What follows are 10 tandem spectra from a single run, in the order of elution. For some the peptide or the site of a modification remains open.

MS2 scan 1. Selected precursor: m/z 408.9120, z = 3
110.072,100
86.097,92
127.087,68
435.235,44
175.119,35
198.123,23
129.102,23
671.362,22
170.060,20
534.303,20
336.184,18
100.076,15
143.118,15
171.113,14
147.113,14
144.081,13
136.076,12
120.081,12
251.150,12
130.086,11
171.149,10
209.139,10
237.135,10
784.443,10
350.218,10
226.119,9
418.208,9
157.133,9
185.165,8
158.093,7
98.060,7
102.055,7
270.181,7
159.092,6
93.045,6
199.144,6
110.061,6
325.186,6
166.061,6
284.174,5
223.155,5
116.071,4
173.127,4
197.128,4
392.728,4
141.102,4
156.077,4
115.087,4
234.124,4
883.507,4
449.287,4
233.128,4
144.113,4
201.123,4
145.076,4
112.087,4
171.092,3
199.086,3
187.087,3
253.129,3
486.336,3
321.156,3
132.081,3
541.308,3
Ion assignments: imm. L/I = 86.097, imm. H = 110.072, imm. R-NH3 = 112.087, imm. Y = 136.076, internal-AV-CO = 143.118, a1 = 144.113, y1-NH3 = 158.093, internal-AV = 171.113, internal-VV-CO = 171.149, y1 = 175.119, internal-VP = 197.128, internal-VV = 199.144, internal-HV-CO = 209.139, internal-IH-CO = 223.155, b2-NH3 = 226.119, internal-HV = 237.135, internal-IH = 251.150, internal-AVV = 270.181, y2-NH3 = 321.156, b3-NH3 = 325.186, y5^2 = 336.184, internal-VIH = 350.218, y6^2 = 392.728, y3-NH3 = 418.208, y3 = 435.235, internal-VVIH = 449.287, y4 = 534.303, y5 = 671.362, y6 = 784.443, y7 = 883.507
Interpretation: K[+43.0058]AVVIHVPYR
Certainty: moderate, 75%

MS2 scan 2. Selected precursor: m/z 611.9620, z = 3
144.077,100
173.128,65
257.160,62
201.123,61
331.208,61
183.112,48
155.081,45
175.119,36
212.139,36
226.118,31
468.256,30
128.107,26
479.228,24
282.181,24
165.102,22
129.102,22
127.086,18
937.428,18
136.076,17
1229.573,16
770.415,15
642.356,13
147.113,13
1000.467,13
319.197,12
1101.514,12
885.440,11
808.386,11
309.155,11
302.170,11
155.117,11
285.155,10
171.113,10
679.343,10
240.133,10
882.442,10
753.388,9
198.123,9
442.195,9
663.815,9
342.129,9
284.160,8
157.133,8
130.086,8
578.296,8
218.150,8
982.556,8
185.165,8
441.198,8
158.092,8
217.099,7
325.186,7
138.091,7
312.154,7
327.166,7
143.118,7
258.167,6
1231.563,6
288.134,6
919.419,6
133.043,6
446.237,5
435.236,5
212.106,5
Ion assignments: no ion series assigned
Interpretation: no peptide assigned

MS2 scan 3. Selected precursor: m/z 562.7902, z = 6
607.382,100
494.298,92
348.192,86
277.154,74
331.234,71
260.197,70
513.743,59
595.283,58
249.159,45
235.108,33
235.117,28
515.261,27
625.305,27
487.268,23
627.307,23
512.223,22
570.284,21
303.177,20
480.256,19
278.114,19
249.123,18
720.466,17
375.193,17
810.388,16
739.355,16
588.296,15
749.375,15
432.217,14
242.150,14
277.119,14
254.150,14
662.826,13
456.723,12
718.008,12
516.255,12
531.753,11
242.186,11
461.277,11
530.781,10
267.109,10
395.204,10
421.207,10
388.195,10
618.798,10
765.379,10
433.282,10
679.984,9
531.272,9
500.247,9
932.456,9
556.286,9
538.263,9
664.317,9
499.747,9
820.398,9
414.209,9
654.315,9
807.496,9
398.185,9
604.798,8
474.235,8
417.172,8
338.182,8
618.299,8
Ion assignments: y2-H2O = 242.186, b3-H2O = 254.150, y2 = 260.197, y3 = 331.234, internal-SLH = 338.182, internal-IYA = 348.192, internal-HGSL = 395.204, internal-PHY = 398.185, y8^2 = 461.277, y4 = 494.298, internal-PHYN = 512.223, b10^2 = 530.781, b5 = 538.263, b11^2 = 588.296, b6 = 595.283, y5 = 607.382, b17^3 = 625.305, y6 = 720.466, internal-PHYNLN = 739.355, y7 = 807.496, b15^2 = 820.398, b9 = 932.456
Interpretation: LSAEHGSLHKN[+0.9840]AM[+15.9949]FVPHYNLNANSIIYALK picked at isotope +2
Certainty: strong, 85%
Bonds covered: 14 of 29

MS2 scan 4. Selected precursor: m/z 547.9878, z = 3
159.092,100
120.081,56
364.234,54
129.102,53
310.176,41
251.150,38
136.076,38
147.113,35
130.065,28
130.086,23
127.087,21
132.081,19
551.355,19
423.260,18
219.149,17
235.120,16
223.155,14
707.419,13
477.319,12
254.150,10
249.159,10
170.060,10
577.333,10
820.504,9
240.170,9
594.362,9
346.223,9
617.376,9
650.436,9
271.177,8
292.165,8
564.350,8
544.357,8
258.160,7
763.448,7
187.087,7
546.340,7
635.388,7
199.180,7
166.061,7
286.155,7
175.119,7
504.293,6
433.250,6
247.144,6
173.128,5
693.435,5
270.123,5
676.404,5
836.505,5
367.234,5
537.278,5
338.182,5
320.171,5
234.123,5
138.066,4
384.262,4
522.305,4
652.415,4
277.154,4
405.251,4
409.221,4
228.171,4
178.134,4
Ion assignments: y1-H2O = 129.102, y1-NH3 = 130.086, imm. Y = 136.076, y1 = 147.113, imm. W = 159.092, a2 = 199.180, internal-LH-CO = 223.155, internal-LY-CO = 249.159, internal-LH = 251.150, internal-WV-CO = 258.160, internal-VK[+43.0058] = 271.177, internal-LY = 277.154, internal-WV = 286.155, y2-H2O = 292.165, y2 = 310.176, internal-HLS-H2O = 320.171, internal-HLS = 338.182, b3-H2O = 346.223, b3 = 364.234, internal-VK[+43.0058]L = 384.262, y3-H2O = 405.251, internal-HLSA = 409.221, y3 = 423.260, b4 = 477.319, b5-H2O = 546.340, b5 = 564.350, y4-NH3 = 577.333, y4 = 594.362, b6-H2O = 617.376, b6 = 635.388, y5-NH3 = 676.404, y5 = 693.435, b7 = 763.448
Interpretation: LLHLSAQWVK[+43.0058]LYK
Certainty: strong, 85%
Precursor error: +0.8 ppm
Bonds covered: 10 of 12

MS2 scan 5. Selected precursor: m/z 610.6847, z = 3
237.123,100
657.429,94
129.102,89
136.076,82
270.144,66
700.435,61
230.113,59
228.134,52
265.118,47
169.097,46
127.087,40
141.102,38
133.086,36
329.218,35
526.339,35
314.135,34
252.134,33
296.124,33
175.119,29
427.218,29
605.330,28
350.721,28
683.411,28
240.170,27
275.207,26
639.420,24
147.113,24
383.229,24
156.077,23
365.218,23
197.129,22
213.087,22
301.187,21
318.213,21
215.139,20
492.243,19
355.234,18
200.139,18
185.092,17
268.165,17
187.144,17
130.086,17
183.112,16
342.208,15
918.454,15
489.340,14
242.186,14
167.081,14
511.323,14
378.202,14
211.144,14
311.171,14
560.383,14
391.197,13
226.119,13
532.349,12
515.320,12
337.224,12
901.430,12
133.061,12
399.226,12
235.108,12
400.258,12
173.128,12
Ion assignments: y1-H2O = 129.102, y1-NH3 = 130.086, imm. Y = 136.076, y1 = 147.113, a2 = 237.123, internal-PAT-H2O = 252.134, b2 = 265.118, internal-VPA = 268.165, internal-PAT = 270.144, internal-PSE-H2O = 296.124, y2-NH3 = 301.187, internal-PSE = 314.135, y2 = 318.213, y6-NH3^2 = 342.208, y6^2 = 350.721, b3 = 378.202, internal-PATL = 383.229, internal-YLN = 391.197, y7^2 = 400.258, internal-LPSE = 427.218, b4 = 492.243, y4-NH3 = 515.320, y4 = 532.349, b5 = 605.330, y6-NH3 = 683.411, y6 = 700.435, b8-NH3 = 901.430, b8 = 918.454
Interpretation: TYLNLPSEIVPATLK[+43.0058]K
Certainty: strong, 90%
Precursor error: +1.3 ppm
Bonds covered: 10 of 15

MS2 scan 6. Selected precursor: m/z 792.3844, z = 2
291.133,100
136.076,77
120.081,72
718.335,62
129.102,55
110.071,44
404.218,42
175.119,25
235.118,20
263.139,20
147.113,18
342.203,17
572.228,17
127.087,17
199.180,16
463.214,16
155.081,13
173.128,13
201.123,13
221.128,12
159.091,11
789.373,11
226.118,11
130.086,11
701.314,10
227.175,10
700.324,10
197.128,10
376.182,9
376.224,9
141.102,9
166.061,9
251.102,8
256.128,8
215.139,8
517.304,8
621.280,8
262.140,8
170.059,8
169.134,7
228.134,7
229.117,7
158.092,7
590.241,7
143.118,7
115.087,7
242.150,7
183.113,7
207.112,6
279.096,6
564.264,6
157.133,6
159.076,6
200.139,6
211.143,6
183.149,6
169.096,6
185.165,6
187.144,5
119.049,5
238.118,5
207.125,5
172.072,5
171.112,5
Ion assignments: internal-PG-CO = 127.087, y1-H2O = 129.102, y1-NH3 = 130.086, imm. Y = 136.076, internal-AP-CO = 141.102, y1 = 147.113, internal-PG = 155.081, internal-GT = 159.076, internal-AP = 169.096, internal-LL-CO = 199.180, internal-LD-CO = 201.123, internal-APG = 226.118, internal-LL = 227.175, internal-LD = 229.117, internal-PGT-H2O = 238.118, internal-DY-CO = 251.102, internal-PGT = 256.128, y2 = 262.140, a2 = 263.139, internal-DY = 279.096, b2 = 291.133, internal-LLD = 342.203, y3 = 376.182, a3 = 376.224, b3 = 404.218, y4 = 463.214, b4 = 517.304, y5 = 564.264, internal-PGTSND = 572.228, y6 = 621.280, y7-H2O = 700.324, y7-NH3 = 701.314, y7 = 718.335, y8 = 789.373
Interpretation: [+27.9949]-YVLLDYAPGTSNDK
Certainty: strong, 90%
Precursor error: +1.7 ppm
Bonds covered: 11 of 13

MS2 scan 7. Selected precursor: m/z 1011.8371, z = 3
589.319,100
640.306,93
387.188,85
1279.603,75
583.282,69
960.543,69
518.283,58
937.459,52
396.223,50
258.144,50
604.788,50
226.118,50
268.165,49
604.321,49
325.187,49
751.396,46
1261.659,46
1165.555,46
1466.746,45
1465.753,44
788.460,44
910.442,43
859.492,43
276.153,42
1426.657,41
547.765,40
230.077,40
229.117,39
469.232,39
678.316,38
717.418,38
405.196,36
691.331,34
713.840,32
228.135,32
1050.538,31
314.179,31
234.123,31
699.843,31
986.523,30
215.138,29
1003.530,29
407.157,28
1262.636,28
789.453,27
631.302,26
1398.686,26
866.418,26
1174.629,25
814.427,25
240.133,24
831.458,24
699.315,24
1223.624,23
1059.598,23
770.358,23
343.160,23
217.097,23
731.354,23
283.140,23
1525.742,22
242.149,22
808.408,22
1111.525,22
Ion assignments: no ion series assigned
Interpretation: unassigned

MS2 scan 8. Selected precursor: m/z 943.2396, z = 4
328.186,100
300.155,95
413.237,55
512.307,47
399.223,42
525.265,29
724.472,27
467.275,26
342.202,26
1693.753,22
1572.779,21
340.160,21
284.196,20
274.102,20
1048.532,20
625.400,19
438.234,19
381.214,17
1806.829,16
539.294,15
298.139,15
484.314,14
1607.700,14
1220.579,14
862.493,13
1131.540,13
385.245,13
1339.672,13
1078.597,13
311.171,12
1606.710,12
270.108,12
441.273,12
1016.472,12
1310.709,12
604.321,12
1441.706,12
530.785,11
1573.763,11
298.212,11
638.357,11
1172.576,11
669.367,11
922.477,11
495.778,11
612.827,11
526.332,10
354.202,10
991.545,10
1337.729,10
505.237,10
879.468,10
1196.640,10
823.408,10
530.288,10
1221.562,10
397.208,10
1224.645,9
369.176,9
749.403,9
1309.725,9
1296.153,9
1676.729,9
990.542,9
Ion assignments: no ion series assigned
Interpretation: none found

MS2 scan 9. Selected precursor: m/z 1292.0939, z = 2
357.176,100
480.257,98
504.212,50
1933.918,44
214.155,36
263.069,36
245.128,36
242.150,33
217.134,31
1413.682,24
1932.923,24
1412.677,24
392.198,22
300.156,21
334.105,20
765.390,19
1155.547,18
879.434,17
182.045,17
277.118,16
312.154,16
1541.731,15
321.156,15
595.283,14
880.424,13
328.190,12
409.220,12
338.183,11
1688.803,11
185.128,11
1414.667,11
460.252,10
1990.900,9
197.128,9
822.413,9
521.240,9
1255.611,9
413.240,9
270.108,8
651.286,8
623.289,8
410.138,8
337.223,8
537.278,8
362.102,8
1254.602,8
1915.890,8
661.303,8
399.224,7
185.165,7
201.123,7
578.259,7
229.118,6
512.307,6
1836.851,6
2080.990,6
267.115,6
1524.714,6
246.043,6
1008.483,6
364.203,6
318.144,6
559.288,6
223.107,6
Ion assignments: internal-TV = 201.123, a2 = 214.155, internal-FP-CO = 217.134, internal-ID = 229.118, b2 = 242.150, internal-FP = 245.128, internal-DM[+15.9949] = 263.069, internal-FE = 277.118, internal-IDA = 300.156, y2-NH3 = 321.156, internal-ADM[+15.9949] = 334.105, y2 = 338.183, b3 = 357.176, y3-NH3 = 392.198, y3 = 409.220, internal-DM[+15.9949]F = 410.138, y4 = 480.257, b4 = 504.212, internal-PFFE = 521.240, y5-NH3 = 578.259, y5 = 595.283, a5 = 623.289, b5 = 651.286, y7 = 765.390, y8 = 879.434, y9 = 1008.483, y10 = 1155.547, y11 = 1254.602, y11 isotope = 1255.611, y13 = 1412.677, y13 isotope = 1413.682, y14-NH3 = 1524.714, y14 = 1541.731, y15 = 1688.803, y17-NH3 = 1915.890, y17 = 1932.923, y17 isotope = 1933.918
Interpretation: [+57.0215]-IADM[+15.9949]FPFFEGTVFENGIDAAYR
Certainty: moderate, 75%

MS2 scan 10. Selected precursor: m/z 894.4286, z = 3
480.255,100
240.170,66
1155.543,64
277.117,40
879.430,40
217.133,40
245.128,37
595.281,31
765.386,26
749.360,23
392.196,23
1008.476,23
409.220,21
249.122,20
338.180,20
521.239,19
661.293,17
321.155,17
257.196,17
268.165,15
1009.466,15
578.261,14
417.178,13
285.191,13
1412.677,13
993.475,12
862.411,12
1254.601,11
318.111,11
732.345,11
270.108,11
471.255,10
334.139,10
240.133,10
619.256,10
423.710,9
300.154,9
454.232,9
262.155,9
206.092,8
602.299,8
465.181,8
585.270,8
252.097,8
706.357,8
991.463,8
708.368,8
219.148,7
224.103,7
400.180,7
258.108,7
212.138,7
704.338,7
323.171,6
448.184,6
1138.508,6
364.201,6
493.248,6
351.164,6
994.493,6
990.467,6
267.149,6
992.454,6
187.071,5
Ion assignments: internal-AD = 187.071, internal-FP-CO = 217.133, internal-FP = 245.128, internal-FE-CO = 249.122, a2 = 257.196, internal-DAA = 258.108, b2-NH3 = 268.165, internal-FE = 277.117, b2 = 285.191, internal-IAD = 300.154, internal-ADM = 318.111, y2-NH3 = 321.155, internal-FEG = 334.139, y2 = 338.180, y3-NH3 = 392.196, internal-NGID = 400.180, y3 = 409.220, b7^2 = 423.710, internal-FENG = 448.184, b4-NH3 = 454.232, internal-ADMF = 465.181, b4 = 471.255, y4 = 480.255, internal-PFFE = 521.239, y5-NH3 = 578.261, b5-NH3 = 585.270, y5 = 595.281, b5 = 602.299, y6 = 708.368, b6-NH3 = 732.345, b6 = 749.360, y7 = 765.386, y8-NH3 = 862.411, y8 = 879.430, y9-H2O = 990.467, b8 = 993.475, y9 = 1008.476, y10-NH3 = 1138.508, y10 = 1155.543, y11 = 1254.601, y13 = 1412.677
Interpretation: K[+43.0058]IADMFPFFEGTVFENGIDAAYR
Certainty: weak, 55%
Alternative assignments: [+43.0058]-KIADMFPFFEGTVFENGIDAAYR - very weak, 35%
Too few site-determining ions to place the modification firmly.

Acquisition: Peptides were generated by digestion with trypsin. Peptide fragmentation: HCD.